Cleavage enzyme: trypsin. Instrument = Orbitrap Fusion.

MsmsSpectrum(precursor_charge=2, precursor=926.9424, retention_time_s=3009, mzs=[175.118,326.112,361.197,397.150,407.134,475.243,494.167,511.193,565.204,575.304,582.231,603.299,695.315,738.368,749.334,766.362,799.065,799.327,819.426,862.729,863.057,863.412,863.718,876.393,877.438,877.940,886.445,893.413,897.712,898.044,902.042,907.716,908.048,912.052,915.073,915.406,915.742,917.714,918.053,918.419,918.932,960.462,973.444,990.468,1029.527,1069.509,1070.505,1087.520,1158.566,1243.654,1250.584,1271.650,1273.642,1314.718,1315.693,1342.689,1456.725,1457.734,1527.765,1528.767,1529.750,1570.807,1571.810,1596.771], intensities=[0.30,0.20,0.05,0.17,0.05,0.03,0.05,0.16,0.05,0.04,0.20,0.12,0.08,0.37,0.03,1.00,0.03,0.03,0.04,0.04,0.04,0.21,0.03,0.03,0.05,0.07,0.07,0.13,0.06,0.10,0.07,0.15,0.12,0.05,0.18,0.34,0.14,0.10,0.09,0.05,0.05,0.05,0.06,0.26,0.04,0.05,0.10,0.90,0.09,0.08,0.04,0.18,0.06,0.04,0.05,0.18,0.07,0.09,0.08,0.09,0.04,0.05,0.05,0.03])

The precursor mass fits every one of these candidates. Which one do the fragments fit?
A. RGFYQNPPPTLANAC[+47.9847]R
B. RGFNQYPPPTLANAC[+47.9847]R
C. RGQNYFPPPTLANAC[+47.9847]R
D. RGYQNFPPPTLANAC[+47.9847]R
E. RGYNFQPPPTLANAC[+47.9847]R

Answer: B, RGFNQYPPPTLANAC[+47.9847]R. Count the b and y ions that match: 18 for A, 21 for B, 17 for C, 17 for D and 17 for E.

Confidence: 90%
Ions assigned: {"y1": 175.118, "y2": 326.112, "b3": 361.197, "y3": 397.150, "b4": 475.243, "y4-NH3": 494.167, "y4": 511.193, "y5-NH3": 565.204, "a5": 575.304, "y5": 582.231, "b5": 603.299, "y6": 695.315, "a6": 738.368, "b6-NH3": 749.334, "b6": 766.362, "b7": 863.412, "y8-NH3": 876.393, "y8": 893.413, "p-NH3^2": 918.419, "b8": 960.462, "y9-NH3": 973.444, "y9": 990.468, "y10-H2O": 1069.509, "y10": 1087.520, "b10": 1158.566, "a11": 1243.654, "y11": 1250.584, "b11": 1271.650, "b12": 1342.689, "b13": 1456.725, "b13 13C": 1457.734, "b14": 1527.765, "b14 13C": 1528.767}